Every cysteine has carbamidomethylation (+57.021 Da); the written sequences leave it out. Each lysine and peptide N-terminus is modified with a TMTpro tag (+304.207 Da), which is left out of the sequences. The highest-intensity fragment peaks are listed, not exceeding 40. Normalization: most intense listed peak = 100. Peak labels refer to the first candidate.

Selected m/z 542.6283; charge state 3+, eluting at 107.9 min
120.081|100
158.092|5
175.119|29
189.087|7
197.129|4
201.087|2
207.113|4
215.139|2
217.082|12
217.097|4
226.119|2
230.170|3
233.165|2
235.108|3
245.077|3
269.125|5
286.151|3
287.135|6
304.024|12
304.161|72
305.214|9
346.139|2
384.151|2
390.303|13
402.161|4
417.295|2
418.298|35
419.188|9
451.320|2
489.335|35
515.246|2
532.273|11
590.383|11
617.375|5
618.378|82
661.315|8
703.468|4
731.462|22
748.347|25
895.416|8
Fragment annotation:
- 175.119: y1
- 304.161: y2
- 419.188: y3
- 532.273: y4
- 661.315: y5
- 748.347: y6
- 895.416: y7
- 418.298: b1
- 489.335: b2
- 618.378: b3
- 731.462: b4
- 158.092: y1-NH3
- 286.151: y2-H2O
- 287.135: y2-NH3
- 402.161: y3-NH3
- 515.246: y4-NH3
- 390.303: a1
- 590.383: a3
- 703.468: a4
- 189.087: SE-CO internal
- 201.087: AE internal
- 207.113: FS-CO internal
- 217.082: SE internal
- 217.097: FS-H2O internal
- 235.108: FS internal
- 245.077: DE internal
- 120.081: imm(F)
- 305.214: tag ion
Ranked matches:
  IAELFSELDER - very high
Mods: only the fixed ones; Molecular formula: C66[13C]7H117N15[15N]2O24; Calculated mass: 1624.8633 Da; Precursor mass error: -0.1 ppm; Protein: Serine protease inhibitor A3K (Serpina3k, P05545); Protein's organism: Rattus norvegicus; Neutral mass: 1624.863 Da

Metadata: The sample was prepared from Rattus norvegicus. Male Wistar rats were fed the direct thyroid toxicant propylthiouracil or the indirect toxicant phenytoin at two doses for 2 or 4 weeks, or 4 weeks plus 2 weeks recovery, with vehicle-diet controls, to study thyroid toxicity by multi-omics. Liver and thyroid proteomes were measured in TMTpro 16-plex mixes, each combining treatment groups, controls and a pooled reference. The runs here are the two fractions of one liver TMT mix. Conditions of this sample: strain: Wistar (RjHan:WI), male; material: liver; fraction: 2. Proteolytic enzyme: trypsin. Note that the data were acquired on Q Exactive HF with HCD fragmentation.